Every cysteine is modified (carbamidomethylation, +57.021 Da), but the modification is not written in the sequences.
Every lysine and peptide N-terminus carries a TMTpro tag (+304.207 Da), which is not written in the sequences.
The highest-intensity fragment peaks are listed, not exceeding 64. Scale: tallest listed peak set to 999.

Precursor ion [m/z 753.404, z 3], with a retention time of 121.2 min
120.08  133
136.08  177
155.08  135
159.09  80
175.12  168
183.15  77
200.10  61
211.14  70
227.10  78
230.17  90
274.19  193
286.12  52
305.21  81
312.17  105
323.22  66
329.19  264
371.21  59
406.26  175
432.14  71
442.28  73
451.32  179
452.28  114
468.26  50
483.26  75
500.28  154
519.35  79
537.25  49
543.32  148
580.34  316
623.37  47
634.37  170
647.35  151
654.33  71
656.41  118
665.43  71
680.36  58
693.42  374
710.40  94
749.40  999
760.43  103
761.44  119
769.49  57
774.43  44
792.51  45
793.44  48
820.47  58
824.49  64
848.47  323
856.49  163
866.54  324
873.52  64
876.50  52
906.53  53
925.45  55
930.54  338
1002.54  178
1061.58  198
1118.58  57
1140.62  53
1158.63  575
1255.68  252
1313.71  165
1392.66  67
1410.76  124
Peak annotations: 175.12 = y1, 329.19 = y3, 442.28 = y4, 543.32 = y5, 656.41 = y6, 769.49 = y7, 866.54 = y8, 1140.62 = y10, 452.28 = b1, 580.34 = b2, 693.42 = b3, 856.49 = b4, 1118.58 = b6, 1392.66 = b8, 312.17 = y3-NH3, 665.43 = a3, 120.08 = imm. F, 136.08 = imm. Y, 305.21 = cleaved tag
Assignment: FQIYFDNCPLLTIPGR, probability 99%
Modifications: only the fixed ones | Elemental formula: C99[13C]7H161N23[15N]2O27S | Calculated mass: 2257.1890 Da | Explained intensity: 31% | Bonds covered: 12 of 15 | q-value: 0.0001 | From protein: ATP-dependent RNA helicase DHX15 (Dhx15, O35286) | Location: 300-315 | Order not fixed by the main ion series: F5-D6, N7-C8, P14-G15
Further peaks fit a co-eluting peptide: TLDDVPGPPMGILFPEVR, charge 3, m/z 753.08; its peaks: 274.19 = y2, 500.28 = y4, 519.35 = b2, 634.37 = b3, 647.35 = y5, 749.40 = b4, 760.43 = y6, 848.47 = b5, 873.52 = y7, 930.54 = y8, 1002.54 = b7, 1061.58 = y9, 1158.63 = y10, 1255.68 = y11

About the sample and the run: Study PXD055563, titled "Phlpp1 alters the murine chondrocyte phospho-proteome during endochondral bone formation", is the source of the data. This one is from Mus musculus. Sample conditions: material: chondrocytes; extract: total protein (unenriched); fraction: 08. Proteins were digested with trypsin. Analysis was carried out on Orbitrap Fusion Lumos.